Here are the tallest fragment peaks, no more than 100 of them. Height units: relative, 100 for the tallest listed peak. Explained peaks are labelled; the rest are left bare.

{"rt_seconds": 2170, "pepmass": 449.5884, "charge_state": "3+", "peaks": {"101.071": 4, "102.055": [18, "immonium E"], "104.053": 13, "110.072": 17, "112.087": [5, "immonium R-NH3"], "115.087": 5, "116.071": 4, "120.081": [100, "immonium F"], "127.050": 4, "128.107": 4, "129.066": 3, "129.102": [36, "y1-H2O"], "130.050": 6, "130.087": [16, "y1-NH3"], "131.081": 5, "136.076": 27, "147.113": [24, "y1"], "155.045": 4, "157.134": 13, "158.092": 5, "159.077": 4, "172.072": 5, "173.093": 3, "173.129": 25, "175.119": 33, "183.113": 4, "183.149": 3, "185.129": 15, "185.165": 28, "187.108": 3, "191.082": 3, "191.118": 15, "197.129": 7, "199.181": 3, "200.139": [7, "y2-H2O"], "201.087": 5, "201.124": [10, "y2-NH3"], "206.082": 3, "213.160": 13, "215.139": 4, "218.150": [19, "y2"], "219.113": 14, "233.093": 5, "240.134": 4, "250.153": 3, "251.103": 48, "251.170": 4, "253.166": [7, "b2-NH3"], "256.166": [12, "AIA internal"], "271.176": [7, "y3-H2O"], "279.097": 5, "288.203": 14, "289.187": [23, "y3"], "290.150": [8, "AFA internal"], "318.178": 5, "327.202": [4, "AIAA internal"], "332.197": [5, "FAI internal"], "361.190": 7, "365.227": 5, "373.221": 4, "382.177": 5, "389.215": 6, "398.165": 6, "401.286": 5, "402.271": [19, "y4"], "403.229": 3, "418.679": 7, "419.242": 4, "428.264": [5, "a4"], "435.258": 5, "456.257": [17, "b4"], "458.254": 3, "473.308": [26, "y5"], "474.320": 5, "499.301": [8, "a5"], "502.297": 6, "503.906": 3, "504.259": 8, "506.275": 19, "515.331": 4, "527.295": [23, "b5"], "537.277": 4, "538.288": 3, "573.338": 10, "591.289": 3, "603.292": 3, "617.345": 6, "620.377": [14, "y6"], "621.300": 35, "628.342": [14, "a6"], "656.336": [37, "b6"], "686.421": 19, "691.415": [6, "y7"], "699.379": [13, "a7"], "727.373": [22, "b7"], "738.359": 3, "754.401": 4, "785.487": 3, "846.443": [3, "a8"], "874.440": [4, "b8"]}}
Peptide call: IRGEAEAFAIAAK (confidence 99%)
Monoisotopic mass: 1345.7354 Da
Precursor error: +5.9 ppm
Intensity explained: 46%
Bonds covered: 9 of 12
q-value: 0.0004
From protein: Flotillin-1 (Flo1, O61491)
Location: 321-333
Taxon: Drosophila melanogaster
Precursor neutral mass: 1345.743 Da

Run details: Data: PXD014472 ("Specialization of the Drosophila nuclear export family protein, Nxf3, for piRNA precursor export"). Origin (species): Drosophila melanogaster. The sample: strain: w1118; material: ovary; genotype: wild type (control); time: 3-5 days old; treatment: Nxf3 immunoprecipitation; extract: anti-Nxf3 immunoprecipitate, on-bead trypsin digest. Proteolytic enzyme: trypsin. The instrument in this experiment was Q Exactive HF; ions were fragmented by HCD.